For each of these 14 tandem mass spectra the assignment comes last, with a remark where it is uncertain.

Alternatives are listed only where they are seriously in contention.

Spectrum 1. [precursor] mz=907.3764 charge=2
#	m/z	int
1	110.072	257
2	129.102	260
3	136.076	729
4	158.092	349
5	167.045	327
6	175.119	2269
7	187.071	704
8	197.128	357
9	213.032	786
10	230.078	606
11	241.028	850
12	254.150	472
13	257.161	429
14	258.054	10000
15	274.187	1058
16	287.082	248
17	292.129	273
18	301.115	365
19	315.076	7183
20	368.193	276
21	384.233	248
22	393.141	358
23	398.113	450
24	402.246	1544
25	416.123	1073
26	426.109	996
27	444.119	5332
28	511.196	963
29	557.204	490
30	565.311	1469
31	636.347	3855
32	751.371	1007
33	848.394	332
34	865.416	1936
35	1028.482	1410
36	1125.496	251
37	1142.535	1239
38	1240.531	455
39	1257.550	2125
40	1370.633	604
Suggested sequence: C(+57.02)N(-17.03)GEIDNYNDAYQVR
Confidence: 0.75
Other candidates: another sequence or form (0.25)
Fragment matches: 175.119 (y1) | 274.187 (y2) | 402.246 (y3) | 565.311 (y4) | 636.347 (y5) | 751.371 (y6) | 865.416 (y7) | 1028.482 (y8) | 1257.550 (y10) | 1370.633 (y11) | 258.054 (b2) | 315.076 (b3) | 444.119 (b4) | 557.204 (b5) | 158.092 (y1-NH3) | 257.161 (y2-NH3) | 384.233 (y3-H2O) | 848.394 (y7-NH3) | 1125.496 (y9-NH3) | 1240.531 (y10-NH3) | 241.028 (b2-NH3) | 426.109 (b4-H2O) | 287.082 (a3) | 416.123 (a4) | 187.071 (int GE) | 230.078 (int DN) | 292.129 (int YQ) | 301.115 (int NDA) | 393.141 (int DNY) | 136.076 (immonium Y)

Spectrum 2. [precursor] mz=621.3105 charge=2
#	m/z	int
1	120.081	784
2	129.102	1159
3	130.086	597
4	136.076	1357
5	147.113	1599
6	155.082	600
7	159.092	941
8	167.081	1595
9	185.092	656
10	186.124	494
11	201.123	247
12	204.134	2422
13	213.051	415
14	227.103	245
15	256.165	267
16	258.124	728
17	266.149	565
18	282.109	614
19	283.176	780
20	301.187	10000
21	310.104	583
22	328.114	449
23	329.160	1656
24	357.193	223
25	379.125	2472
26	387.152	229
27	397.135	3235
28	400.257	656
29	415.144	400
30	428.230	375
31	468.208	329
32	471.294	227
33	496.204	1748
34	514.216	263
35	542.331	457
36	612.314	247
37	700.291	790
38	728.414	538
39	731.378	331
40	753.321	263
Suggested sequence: (+27.99)-DSPSVWAAVPGK
Confidence: 0.85
Other candidates: DS(+27.99)PSVWAAVPGK (0.05)
PTMs: formylation on the N-terminus
Elemental formula: C56H84N14O18
Bond coverage: 9 of 11
From protein: Profilin-1 (Pfn1, P62962)
Fragment matches for the first candidate: 147.113 (y1) | 204.134 (y2) | 301.187 (y3) | 400.257 (y4) | 471.294 (y5) | 542.331 (y6) | 728.414 (y7) | 328.114 (b3) | 415.144 (b4) | 514.216 (b5) | 700.291 (b6) | 129.102 (y1-H2O) | 130.086 (y1-NH3) | 186.124 (y2-H2O) | 283.176 (y3-H2O) | 213.051 (b2-H2O) | 310.104 (b3-H2O) | 397.135 (b4-H2O) | 496.204 (b5-H2O) | 753.321 (b7-H2O) | 387.152 (a4) | 612.314 (precursor-H2O++) | 155.082 (int PG) | 167.081 (int SP-H2O) | 185.092 (int SP) | 258.124 (int WA) | 329.160 (int WAA) | 357.193 (int VWA) | 428.230 (int VWAA) | 159.092 (immonium W)

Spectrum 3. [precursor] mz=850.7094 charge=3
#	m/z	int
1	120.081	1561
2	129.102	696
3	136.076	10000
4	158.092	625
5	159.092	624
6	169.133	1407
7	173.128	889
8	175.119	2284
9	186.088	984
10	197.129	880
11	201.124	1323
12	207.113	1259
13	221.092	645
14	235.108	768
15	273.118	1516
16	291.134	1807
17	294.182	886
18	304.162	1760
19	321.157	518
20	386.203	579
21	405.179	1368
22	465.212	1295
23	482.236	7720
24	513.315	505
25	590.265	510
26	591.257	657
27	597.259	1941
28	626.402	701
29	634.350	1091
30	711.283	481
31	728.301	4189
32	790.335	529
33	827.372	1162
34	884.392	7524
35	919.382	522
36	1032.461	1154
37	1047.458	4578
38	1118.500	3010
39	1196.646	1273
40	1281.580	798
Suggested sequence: LSGQMFSTGSGNTYAYGVMDSGYR picked at isotope +1
Confidence: 0.90
PTMs: none
Elemental formula: C109H161N29O38S2
Bond coverage: 10 of 23
From protein: Proteasome subunit beta type-8 (Psmb8, P28063)
Fragment matches: 175.119 (y1) | 482.236 (y4) | 597.259 (y5) | 728.301 (y6) | 827.372 (y7) | 884.392 (y8) | 1047.458 (y9) | 1118.500 (y10) | 201.124 (b2) | 386.203 (b4) | 158.092 (y1-NH3) | 321.157 (y2-NH3) | 465.212 (y4-NH3) | 711.283 (y6-NH3) | 173.128 (a2) | 186.088 (int GQ) | 207.113 (int FS-CO) | 221.092 (int YG) | 235.108 (int FS) | 273.118 (int SGQ) | 120.081 (immonium F) | 136.076 (immonium Y)

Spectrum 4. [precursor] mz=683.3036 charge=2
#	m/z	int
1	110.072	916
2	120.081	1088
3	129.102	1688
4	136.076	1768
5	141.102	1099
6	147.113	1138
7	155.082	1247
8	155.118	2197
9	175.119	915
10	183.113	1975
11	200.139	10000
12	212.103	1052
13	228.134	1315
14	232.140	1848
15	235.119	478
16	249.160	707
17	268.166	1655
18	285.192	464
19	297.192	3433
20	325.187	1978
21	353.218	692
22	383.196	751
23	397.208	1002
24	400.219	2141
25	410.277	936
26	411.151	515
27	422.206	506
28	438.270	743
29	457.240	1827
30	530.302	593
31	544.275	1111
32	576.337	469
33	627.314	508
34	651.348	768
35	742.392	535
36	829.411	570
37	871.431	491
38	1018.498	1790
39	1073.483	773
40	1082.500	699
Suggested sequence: NIEDTTM(+15.99)FYSK picked at isotope +1
Confidence: 0.50
Other candidates: another sequence or form (0.50)
Fragment matches: 147.113 (y1) | 397.208 (y3) | 544.275 (y4) | 228.134 (b2) | 129.102 (y1-H2O) | 627.314 (y5-CH4SO) | 829.411 (y7-CH4SO) | 1073.483 (y9-CH4SO) | 200.139 (a2) | 120.081 (immonium F) | 136.076 (immonium Y)

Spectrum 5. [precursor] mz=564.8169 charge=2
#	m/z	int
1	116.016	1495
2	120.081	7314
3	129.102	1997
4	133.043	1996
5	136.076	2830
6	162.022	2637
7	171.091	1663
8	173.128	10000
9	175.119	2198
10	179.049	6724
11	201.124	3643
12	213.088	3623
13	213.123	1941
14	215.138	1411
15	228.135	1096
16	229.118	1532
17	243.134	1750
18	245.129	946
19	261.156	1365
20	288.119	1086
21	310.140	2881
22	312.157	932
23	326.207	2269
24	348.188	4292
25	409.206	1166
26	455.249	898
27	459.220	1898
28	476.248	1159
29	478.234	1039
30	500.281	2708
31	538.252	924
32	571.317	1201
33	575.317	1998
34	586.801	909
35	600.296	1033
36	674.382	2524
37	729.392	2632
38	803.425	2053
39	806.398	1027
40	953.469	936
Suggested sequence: (+27.99)-ALLEVVQSGGK
Confidence: 0.85
Other candidates: another sequence or form (0.15)
PTMs: formylation on the N-terminus
Elemental formula: C49H85N13O17
Bond coverage: 7 of 10
Fragment matches: 261.156 (y3) | 348.188 (y4) | 476.248 (y5) | 575.317 (y6) | 674.382 (y7) | 803.425 (y8) | 213.123 (b2) | 326.207 (b3) | 455.249 (b4) | 129.102 (y1-H2O) | 459.220 (y5-NH3)

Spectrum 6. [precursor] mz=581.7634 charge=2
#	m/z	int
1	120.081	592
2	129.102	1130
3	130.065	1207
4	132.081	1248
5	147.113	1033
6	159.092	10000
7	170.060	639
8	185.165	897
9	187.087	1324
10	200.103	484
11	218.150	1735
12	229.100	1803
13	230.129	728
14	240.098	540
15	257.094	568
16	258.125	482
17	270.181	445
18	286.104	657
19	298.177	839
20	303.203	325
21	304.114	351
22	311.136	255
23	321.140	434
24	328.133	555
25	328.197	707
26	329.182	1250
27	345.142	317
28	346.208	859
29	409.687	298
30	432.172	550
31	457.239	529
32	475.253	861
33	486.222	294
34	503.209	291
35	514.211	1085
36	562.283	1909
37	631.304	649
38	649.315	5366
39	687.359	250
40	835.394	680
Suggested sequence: C(+39.99)LAWSSEQAK
Confidence: 0.75
Other candidates: another sequence or form (0.25)
Fragment matches: 147.113 (y1) | 218.150 (y2) | 346.208 (y3) | 475.253 (y4) | 562.283 (y5) | 649.315 (y6) | 835.394 (y7) | 257.094 (b2) | 328.133 (b3) | 514.211 (b4) | 129.102 (y1-H2O) | 328.197 (y3-H2O) | 329.182 (y3-NH3) | 457.239 (y4-H2O) | 631.304 (y6-H2O) | 409.687 (y7-NH3++) | 229.100 (a2) | 200.103 (int QA) | 230.129 (int AW-CO) | 258.125 (int AW) | 286.104 (int SSE-H2O) | 304.114 (int SSE) | 345.142 (int SEQ) | 432.172 (int SSEQ) | 159.092 (immonium W)

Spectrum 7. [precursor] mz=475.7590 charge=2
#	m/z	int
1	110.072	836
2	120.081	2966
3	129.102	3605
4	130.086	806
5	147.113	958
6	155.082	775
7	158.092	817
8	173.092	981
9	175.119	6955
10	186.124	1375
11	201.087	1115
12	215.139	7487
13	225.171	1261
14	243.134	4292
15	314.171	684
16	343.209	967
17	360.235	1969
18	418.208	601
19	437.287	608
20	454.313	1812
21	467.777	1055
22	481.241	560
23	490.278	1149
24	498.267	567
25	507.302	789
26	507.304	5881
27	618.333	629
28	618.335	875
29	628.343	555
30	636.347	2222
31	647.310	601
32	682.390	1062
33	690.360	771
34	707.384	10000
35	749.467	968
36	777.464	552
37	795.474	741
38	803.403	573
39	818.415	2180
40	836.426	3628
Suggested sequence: LEAEFGKR picked at isotope +1
Confidence: 0.99
PTMs: none
Elemental formula: C42H68N12O13
Bond coverage: 7 of 7
From protein: Selenocysteine lyase (Scly, Q9JLI6)
Fragment matches: 175.119 (y1) | 360.235 (y3) | 507.304 (y4) | 636.347 (y5) | 707.384 (y6) | 836.426 (y7) | 243.134 (b2) | 314.171 (b3) | 647.310 (b6) | 158.092 (y1-NH3) | 343.209 (y3-NH3) | 490.278 (y4-NH3) | 618.335 (y5-H2O) | 690.360 (y6-NH3) | 818.415 (y7-H2O) | 215.139 (a2) | 173.092 (int EA-CO) | 186.124 (int GK) | 201.087 (int EA) | 120.081 (immonium F)

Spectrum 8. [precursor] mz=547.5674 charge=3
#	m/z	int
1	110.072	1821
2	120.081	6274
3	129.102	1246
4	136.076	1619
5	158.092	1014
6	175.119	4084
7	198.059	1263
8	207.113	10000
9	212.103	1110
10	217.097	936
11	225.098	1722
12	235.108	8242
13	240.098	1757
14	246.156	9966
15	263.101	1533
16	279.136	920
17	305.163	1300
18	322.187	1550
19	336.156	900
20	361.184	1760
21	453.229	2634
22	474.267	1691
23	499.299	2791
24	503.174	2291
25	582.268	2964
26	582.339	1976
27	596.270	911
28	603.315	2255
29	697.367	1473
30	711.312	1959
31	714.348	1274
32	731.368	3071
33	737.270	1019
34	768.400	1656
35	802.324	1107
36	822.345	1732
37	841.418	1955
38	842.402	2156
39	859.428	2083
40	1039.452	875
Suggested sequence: MM(+15.99)SHVAEQEEMFR
Confidence: 0.60
Other candidates: M(+15.99)MSHVAEQEEMFR (0.40)
From protein: Inter-alpha-trypsin inhibitor heavy chain H4 (ITIH4, Q3T052)
Fragment matches for the first candidate: 175.119 (y1) | 322.187 (y2) | 453.229 (y3) | 582.268 (y4) | 711.312 (y5) | 1039.452 (y8) | 503.174 (b4) | 802.324 (b7) | 158.092 (y1-NH3) | 305.163 (y2-NH3) | 822.345 (y6-NH3) | 110.072 (immonium H) | 120.081 (immonium F)

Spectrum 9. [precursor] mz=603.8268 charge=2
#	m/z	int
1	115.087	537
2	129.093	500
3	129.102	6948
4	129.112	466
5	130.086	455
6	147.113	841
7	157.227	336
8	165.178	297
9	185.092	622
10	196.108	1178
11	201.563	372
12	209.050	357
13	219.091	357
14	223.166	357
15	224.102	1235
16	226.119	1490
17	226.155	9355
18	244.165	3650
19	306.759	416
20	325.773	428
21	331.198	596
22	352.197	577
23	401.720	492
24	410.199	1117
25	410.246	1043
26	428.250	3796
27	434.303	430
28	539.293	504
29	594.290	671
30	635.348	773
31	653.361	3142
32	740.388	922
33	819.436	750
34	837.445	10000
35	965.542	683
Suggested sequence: GSPKPSPQPSPK
Confidence: 0.99
PTMs: none
Elemental formula: C53H87N15O17
Bond coverage: 8 of 11
From protein: Leiomodin-1 (Lmod1, Q8BVA4)
Fragment matches: 147.113 (y1) | 244.165 (y2) | 331.198 (y3) | 428.250 (y4) | 653.361 (y6) | 740.388 (y7) | 837.445 (y8) | 965.542 (y9) | 129.102 (y1-H2O) | 130.086 (y1-NH3) | 226.155 (y2-H2O) | 635.348 (y6-H2O) | 819.436 (y8-H2O) | 224.102 (b3-H2O) | 352.197 (b4-H2O) | 185.092 (int SP) | 226.119 (int PQ) | 594.290 (int PSPQPS)

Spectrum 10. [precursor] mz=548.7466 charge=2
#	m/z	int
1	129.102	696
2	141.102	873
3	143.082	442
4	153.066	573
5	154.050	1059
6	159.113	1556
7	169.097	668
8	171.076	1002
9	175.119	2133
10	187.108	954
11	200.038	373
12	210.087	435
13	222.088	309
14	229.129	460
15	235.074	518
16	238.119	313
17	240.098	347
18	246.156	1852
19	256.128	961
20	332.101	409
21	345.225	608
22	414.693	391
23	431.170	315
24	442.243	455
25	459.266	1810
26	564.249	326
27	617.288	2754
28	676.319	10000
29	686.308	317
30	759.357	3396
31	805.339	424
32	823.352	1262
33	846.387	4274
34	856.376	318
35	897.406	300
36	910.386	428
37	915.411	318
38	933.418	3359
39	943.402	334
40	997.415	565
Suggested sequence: VSSM(+15.99)GC(+57.02)NVAR
Confidence: 0.99
PTMs: oxidation on M4 and carbamidomethylation on C6
Elemental formula: C41H73N15O16S2
Bond coverage: 8 of 9
From protein: Chymotrypsin-like elastase family member 1 (Cela1, Q91X79)
Cleavage: one end was not made by the enzyme
Fragment matches: 175.119 (y1) | 246.156 (y2) | 345.225 (y3) | 459.266 (y4) | 676.319 (y6) | 823.352 (y7) | 910.386 (y8) | 997.415 (y9) | 187.108 (b2) | 229.129 (y2-NH3) | 442.243 (y4-NH3) | 759.357 (y7-CH4SO) | 846.387 (y8-CH4SO) | 933.418 (y9-CH4SO) | 169.097 (b2-H2O) | 256.128 (b3-H2O) | 159.113 (a2) | 235.074 (int SM(+15.99)) | 332.101 (int GC(+57.02)N) | 431.170 (int GC(+57.02)NV)

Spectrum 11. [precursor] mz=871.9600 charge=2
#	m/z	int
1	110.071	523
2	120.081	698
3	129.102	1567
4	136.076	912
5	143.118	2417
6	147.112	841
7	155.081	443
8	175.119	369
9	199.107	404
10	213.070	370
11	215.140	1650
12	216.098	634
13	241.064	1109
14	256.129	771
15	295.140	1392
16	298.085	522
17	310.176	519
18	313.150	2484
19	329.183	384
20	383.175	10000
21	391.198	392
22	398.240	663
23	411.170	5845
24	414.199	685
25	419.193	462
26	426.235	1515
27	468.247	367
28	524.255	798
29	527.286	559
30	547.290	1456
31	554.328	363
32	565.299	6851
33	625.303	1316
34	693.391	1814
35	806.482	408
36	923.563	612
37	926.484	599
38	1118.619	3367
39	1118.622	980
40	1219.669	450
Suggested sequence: C(+39.99)PGLLTPSQIKPGTYK
Confidence: 0.75
Other candidates: another sequence or form (0.25)
Fragment matches: 147.112 (y1) | 310.176 (y2) | 468.247 (y4) | 565.299 (y5) | 693.391 (y6) | 806.482 (y7) | 1118.622 (y10) | 1219.669 (y11) | 241.064 (b2) | 298.085 (b3) | 411.170 (b4) | 524.255 (b5) | 625.303 (b6) | 129.102 (y1-H2O) | 547.290 (y5-H2O) | 213.070 (a2) | 383.175 (a4) | 155.081 (int PG) | 199.107 (int TP) | 215.140 (int LT) | 216.098 (int SQ) | 256.129 (int PGT) | 295.140 (int PSQ-H2O) | 313.150 (int PSQ) | 329.183 (int SQI) | 414.199 (int TPSQ) | 419.193 (int PGTY) | 426.235 (int PSQI) | 554.328 (int PSQIK) | 136.076 (immonium Y)

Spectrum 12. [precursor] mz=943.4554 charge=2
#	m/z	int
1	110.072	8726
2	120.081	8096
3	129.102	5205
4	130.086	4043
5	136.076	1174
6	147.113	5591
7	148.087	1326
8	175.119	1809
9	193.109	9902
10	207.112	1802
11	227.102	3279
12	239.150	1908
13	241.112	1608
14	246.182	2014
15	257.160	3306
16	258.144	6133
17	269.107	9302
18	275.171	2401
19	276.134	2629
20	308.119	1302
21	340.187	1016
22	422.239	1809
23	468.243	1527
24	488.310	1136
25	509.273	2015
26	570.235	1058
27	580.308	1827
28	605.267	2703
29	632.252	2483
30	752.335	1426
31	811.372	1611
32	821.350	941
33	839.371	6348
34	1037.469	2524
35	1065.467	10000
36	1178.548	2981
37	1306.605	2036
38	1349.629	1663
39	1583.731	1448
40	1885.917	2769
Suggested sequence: RFGS(+27.99)EFSPELQASFQK
Confidence: 0.50
Other candidates: (+27.99)-RFGSEFSPELQASFQK (0.20); another sequence or form (0.30)
Fragment matches for the first candidate: 147.113 (y1) | 275.171 (y2) | 422.239 (y3) | 509.273 (y4) | 580.308 (y5) | 605.267 (b5) | 752.335 (b6) | 839.371 (b7) | 1065.467 (b9) | 1178.548 (b10) | 1306.605 (b11) | 129.102 (y1-H2O) | 130.086 (y1-NH3) | 257.160 (y2-H2O) | 258.144 (y2-NH3) | 821.350 (b7-H2O) | 811.372 (a7) | 1037.469 (a9) | 1885.917 (precursor) | 227.102 (int PE) | 276.134 (int FQ) | 340.187 (int PEL) | 468.243 (int PELQ) | 120.081 (immonium F)

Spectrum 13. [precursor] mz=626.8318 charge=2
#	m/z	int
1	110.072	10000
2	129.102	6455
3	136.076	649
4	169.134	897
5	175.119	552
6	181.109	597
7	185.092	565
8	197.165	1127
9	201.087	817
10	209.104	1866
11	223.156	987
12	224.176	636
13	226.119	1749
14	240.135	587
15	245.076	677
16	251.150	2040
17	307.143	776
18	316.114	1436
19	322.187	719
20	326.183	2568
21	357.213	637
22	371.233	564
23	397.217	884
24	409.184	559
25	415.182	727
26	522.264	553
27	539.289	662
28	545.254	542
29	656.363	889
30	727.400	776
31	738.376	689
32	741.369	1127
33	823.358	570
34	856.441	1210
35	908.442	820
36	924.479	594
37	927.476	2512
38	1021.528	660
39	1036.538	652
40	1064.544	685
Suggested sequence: KLDEAVAEAHLG
Confidence: 0.99
PTMs: none
Elemental formula: C54H89N15O19
Bond coverage: 6 of 11
Cleavage: one end was not made by the enzyme
Fragment matches: 326.183 (y3) | 397.217 (y4) | 357.213 (b3) | 656.363 (b6) | 727.400 (b7) | 856.441 (b8) | 927.476 (b9) | 1064.544 (b10) | 224.176 (b2-H2O) | 539.289 (b5-H2O) | 1036.538 (a10) | 181.109 (int AH-CO) | 201.087 (int EA) | 209.104 (int AH) | 223.156 (int HL-CO) | 245.076 (int DE) | 251.150 (int HL) | 316.114 (int DEA) | 322.187 (int AHL) | 409.184 (int AEAH) | 415.182 (int DEAV) | 110.072 (immonium H)

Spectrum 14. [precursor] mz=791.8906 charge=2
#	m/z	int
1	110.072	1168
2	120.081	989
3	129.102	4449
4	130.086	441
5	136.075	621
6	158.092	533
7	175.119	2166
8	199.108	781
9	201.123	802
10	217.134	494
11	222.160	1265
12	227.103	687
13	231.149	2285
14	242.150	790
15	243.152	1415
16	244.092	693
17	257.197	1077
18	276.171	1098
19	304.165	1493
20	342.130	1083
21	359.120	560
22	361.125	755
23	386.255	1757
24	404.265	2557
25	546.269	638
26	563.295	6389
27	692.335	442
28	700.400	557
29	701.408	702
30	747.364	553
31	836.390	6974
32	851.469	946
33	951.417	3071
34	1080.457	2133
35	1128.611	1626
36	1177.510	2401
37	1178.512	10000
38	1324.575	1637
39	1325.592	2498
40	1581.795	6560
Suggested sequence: KKFPEDGSEPYGAR picked at isotope +2
Confidence: 0.99
PTMs: none
Elemental formula: C70H105N19O23
Bond coverage: 8 of 13
From protein: Fructose-1,6-bisphosphatase isozyme 2 (Fbp2, P70695)
Fragment matches: 175.119 (y1) | 563.295 (y5) | 692.335 (y6) | 836.390 (y8) | 951.417 (y9) | 1080.457 (y10) | 1177.510 (y11) | 1324.575 (y12) | 257.197 (b2) | 404.265 (b3) | 158.092 (y1-NH3) | 546.269 (y5-NH3) | 386.255 (b3-H2O) | 199.108 (int PE-CO) | 227.103 (int PE) | 276.171 (int KF) | 342.130 (int PED) | 120.081 (immonium F) | 136.075 (immonium Y) | 1178.512 (y11 13C)

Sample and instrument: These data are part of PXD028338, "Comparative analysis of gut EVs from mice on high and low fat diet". organism=Mus musculus. For digestion, trypsin was used. Instrument: Q Exactive HF.